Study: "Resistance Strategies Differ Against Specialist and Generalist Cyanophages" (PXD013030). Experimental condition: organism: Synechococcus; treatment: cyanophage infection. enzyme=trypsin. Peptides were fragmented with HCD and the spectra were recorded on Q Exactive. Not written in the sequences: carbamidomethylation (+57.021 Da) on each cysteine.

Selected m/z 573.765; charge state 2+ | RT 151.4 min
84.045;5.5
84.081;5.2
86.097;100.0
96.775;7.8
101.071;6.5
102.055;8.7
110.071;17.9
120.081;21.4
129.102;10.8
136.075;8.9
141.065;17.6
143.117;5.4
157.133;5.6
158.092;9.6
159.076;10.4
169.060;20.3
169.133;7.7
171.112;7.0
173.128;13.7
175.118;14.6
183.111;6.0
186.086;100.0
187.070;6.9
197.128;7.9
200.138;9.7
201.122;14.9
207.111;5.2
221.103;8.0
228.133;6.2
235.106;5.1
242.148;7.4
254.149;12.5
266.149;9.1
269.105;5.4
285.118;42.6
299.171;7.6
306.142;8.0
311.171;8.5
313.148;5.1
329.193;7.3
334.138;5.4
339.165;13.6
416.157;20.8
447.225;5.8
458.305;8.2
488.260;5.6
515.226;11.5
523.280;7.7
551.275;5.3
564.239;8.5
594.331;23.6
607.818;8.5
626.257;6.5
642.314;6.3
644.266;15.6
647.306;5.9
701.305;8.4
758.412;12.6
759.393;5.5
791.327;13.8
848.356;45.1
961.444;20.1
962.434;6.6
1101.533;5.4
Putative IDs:
1. ANIGFEVMHE, probability 99%
Mods: none | Monoisotopic mass: 1145.5175 Da | Cleavages seen: 7 of 9 | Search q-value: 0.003 | Residues whose order the peaks leave open: A1-N2, H9-E10
Fragment assignments: imm E-H2O = 84.045; imm L/I = 86.097; imm E = 102.055; imm H = 110.071; imm F = 120.081; int(IG-CO) = 143.117; a2 = 158.092; b2-NH3 = 169.060; int(IG) = 171.112; b2 = 186.086; int(NI-CO) = 200.138; int(NI) = 228.133; int(MH) = 269.105; y2 = 285.118; b3 = 299.171; int(GFE) = 334.138; b4-NH3 = 339.165; y3 = 416.157; y4 = 515.226; y5-H2O = 626.257; y5 = 644.266; y6 = 791.327; y7 = 848.356; y8 = 961.444